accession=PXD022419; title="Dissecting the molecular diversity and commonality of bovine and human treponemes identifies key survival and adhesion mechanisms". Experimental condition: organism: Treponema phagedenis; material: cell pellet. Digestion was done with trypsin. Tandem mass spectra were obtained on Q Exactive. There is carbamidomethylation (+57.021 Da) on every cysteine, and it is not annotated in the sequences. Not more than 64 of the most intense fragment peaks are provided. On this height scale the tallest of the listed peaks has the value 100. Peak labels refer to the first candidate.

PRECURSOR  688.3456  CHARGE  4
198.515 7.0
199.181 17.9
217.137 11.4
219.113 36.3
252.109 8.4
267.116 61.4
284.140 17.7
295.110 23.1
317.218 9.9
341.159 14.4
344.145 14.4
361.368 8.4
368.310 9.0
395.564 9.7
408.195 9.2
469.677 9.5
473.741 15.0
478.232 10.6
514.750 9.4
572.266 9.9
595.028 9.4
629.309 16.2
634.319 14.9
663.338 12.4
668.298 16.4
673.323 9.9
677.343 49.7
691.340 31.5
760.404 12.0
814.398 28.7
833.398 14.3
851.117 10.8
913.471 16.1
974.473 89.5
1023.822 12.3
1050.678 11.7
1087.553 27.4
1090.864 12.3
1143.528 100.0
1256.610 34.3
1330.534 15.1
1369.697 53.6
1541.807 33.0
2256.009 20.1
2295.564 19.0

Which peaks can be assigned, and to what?
317.218 y3 +AVK; 677.343 y7; 814.398 y8 +H; 913.471 y9 +V; 514.750 y10(2+) +D; 1143.528 y11 +D; 572.266 y11(2+); 1256.610 y12 +I; 1369.697 y13 +L; 478.232 b4; 634.319 b6 +GV; 691.340 b7 +G; 974.473 b9 +PW; 1087.553 b10 +I; 673.323 b7-18; 267.116 internal YM-28; 284.140 internal PW; 295.110 internal YM; 341.159 internal GPW; 344.145 internal IDD; 408.195 internal IYM

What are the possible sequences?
{"KYADGVGPWIYMLIDDVHSSADAVK": "99%"}

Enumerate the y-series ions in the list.
y3, y7, y8, y9, y10, y11, y12 and y13.

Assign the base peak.
The peak at m/z 1143.528 belongs to y11, i.e. the last 11 residues (DDVHSSADAVK), charge 1+.

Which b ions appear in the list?
b4, b6, b7, b9 and b10.

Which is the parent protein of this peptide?
glycerophosphodiester phosphodiesterase (glpQ, A0AAE6IW36, Treponema phagedenis), residues 267 to 291.